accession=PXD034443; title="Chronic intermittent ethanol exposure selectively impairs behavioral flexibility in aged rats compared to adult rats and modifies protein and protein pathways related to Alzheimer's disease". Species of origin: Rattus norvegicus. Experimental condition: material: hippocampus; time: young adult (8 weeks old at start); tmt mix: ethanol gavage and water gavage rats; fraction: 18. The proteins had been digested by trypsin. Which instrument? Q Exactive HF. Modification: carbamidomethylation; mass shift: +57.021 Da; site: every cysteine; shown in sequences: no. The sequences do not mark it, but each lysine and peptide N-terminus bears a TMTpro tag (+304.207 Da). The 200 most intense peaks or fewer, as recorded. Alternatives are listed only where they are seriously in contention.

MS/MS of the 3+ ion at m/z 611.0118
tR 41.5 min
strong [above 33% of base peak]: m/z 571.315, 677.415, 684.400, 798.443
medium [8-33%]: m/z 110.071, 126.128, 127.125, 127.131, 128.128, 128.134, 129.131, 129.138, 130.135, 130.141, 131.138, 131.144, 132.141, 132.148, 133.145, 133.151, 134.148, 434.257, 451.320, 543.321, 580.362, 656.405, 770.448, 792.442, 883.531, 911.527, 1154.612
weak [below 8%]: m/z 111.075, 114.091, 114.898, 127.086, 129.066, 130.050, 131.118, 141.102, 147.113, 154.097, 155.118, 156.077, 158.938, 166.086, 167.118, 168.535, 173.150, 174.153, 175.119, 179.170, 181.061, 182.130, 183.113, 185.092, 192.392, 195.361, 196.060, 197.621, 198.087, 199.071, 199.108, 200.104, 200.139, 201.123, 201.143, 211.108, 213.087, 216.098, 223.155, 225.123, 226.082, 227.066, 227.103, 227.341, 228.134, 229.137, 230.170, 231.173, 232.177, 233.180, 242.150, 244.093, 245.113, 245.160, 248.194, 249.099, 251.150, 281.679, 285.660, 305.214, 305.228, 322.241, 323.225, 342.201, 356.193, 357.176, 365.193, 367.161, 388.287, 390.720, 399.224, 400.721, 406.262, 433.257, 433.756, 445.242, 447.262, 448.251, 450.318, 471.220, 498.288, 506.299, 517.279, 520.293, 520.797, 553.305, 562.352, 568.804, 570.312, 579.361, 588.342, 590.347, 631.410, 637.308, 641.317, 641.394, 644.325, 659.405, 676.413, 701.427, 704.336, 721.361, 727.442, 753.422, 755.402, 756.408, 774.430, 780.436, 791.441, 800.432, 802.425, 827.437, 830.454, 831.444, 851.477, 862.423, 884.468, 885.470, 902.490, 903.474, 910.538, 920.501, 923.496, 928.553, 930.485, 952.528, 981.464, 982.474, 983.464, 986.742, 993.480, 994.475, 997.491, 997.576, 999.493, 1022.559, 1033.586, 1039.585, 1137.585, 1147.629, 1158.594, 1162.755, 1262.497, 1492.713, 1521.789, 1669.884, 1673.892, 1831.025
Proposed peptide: EHLNIQDPEK
Assignment confidence: 0.99
Formula: C68[13C]14H133N17[15N]4O25; Cleavages seen: 9 of 9; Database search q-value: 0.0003; Measured neutral mass: 1830.014 Da
Identified fragments: 110.071 (immonium H) | 111.075 (immonium H isotope) | 126.128 (tag reporter) | 127.125 (tag reporter) | 127.131 (tag reporter) | 128.128 (tag reporter) | 128.134 (tag reporter) | 129.131 (tag reporter) | 129.138 (tag reporter) | 130.135 (tag reporter) | 130.141 (tag reporter) | 131.138 (tag reporter) | 131.144 (tag reporter) | 132.141 (tag reporter) | 132.148 (tag reporter) | 133.145 (tag reporter) | 133.151 (tag reporter) | 134.148 (tag reporter) | 185.092 (DP-CO internal) | 199.108 (PE-CO internal) | 200.139 (LN-CO internal) | 201.143 (LN-CO internal isotope) | 213.087 (DP internal) | 216.098 (QD-CO internal) | 223.155 (HL-CO internal) | 227.103 (PE internal) | 228.134 (LN internal) | 229.137 (LN internal isotope) | 242.150 (IQ internal) | 244.093 (QD internal) | 251.150 (HL internal) | 281.679 (y2-H2O²⁺) | 305.214 (intact tag) | 356.193 (NIQ internal) | 357.176 (IQD internal) | 365.193 (HLN internal) | 390.720 (b4-H2O²⁺) | 406.262 (a1) | 434.257 (b1) | 447.262 (b5-H2O²⁺) | 451.320 (y1) | 471.220 (NIQD internal) | 520.293 (b6²⁺) | 520.797 (b6²⁺ isotope) | 543.321 (a2) | 553.305 (b2-H2O) | 562.352 (y2-H2O) | 568.804 (b7-H2O²⁺) | 571.315 (b2) | 580.362 (y2) | 656.405 (a3) | 659.405 (y3-H2O) | 677.415 (y3) | 684.400 (b3) | 770.448 (a4) | 774.430 (y4-H2O) | 780.436 (b4-H2O) | 792.442 (y4) | 798.443 (b4) | 883.531 (a5) | 902.490 (y5-H2O) | 903.474 (y5-NH3) | 911.527 (b5) | 920.501 (y5) | 1022.559 (b6-NH3) | 1033.586 (y6) | 1039.585 (b6) | 1137.585 (b7-NH3) | 1147.629 (y7) | 1154.612 (b7) | 1831.025 (prec)